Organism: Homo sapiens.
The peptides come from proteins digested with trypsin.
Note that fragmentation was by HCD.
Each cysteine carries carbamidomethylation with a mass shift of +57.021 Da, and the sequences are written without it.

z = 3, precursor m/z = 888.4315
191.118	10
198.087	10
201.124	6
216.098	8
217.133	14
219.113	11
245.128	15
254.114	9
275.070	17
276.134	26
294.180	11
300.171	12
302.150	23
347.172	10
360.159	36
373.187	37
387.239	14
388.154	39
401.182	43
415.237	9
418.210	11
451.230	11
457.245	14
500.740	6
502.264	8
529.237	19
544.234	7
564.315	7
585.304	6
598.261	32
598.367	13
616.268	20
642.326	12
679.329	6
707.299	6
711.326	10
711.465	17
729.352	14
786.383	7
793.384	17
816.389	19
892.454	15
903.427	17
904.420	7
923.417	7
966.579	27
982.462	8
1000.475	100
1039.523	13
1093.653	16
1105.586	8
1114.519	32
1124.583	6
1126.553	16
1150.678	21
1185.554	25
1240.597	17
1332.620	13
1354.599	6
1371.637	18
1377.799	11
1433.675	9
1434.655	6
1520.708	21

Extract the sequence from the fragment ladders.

In neutral form, the 3+ precursor at m/z 888.4315 has a mass of 2662.273 Da.

The y ladder begins at 19.018 (water plus a proton) and is read from the C-terminus:
y2 294.180: +275.162 = maybe F + K; order not shown
y3 457.245: +163.065 = Y
y4 585.304: +128.059 = Q
y5 642.326: +57.022 = G
y7 816.389: +174.063 = perhaps S + S
y8 903.427: +87.038 = S
y9 1000.475: +97.048 = P
y10 1114.519: +114.044 = N
y11 1185.554: +71.035 = A
y12 1332.620: +147.066 = F
y13 1433.675: +101.055 = T
y14 1520.708: +87.033 = S
Last y ion to whole peptide (MH+): 1142.57 = a stretch of undetermined residues

Series: b; read from: N-terminus; start: a proton (1.007):
b? 254.114: +253.107 = a stretch of undetermined residues
b? 401.182: +147.068 = F
b? 529.237: +128.055 = Q
b? 616.268: +87.031 = S
b? 729.352: +113.084 = L/I
b? 786.383: +57.031 = G

Between the cleavages of b 786.383 and y 1520.708, by the precursor mass: 357.20 = a stretch of undetermined residues

Reading, N- to C-terminus: <253.107>FQSLG<357.20>STFANPS<174.063>GQY<275.162> (unresolved stretches are given as masses). Read L as L or I.

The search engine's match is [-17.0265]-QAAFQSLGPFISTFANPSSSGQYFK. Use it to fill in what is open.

253.107 = [-17.0265]-QAA (calculated 253.106)
357.20 = PFI (calculated 357.205)
174.063 = SS (calculated 174.064)
275.162 = FK (calculated 275.163)
Calculated mass 2662.270 Da; observed 2662.273 Da.

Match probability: 99%
Peak annotations: 294.180 = y2; 457.245 = y3; 585.304 = y4; 642.326 = y5; 816.389 = y7; 903.427 = y8; 1000.475 = y9; 500.740 = y9(2+); 1114.519 = y10; 1185.554 = y11; 1332.620 = y12; 1433.675 = y13; 1520.708 = y14; 254.114 = b3; 401.182 = b4; 529.237 = b5; 616.268 = b6; 729.352 = b7; 786.383 = b8; 982.462 = y9-H2O; 598.261 = b6-H2O; 1126.553 = b11-NH3; 373.187 = a4; 191.118 = int(AF-CO); 198.087 = int(QS-H2O); 201.124 = int(SL); 216.098 = int(QS); 217.133 = int(PF-CO); 219.113 = int(AF); 245.128 = int(PF); 276.134 = int(FQ); 302.150 = int(GPF); 347.172 = int(AFQ); 415.237 = int(LGPF); 418.210 = int(AAFQ); 544.234 = int(PSSSGQ)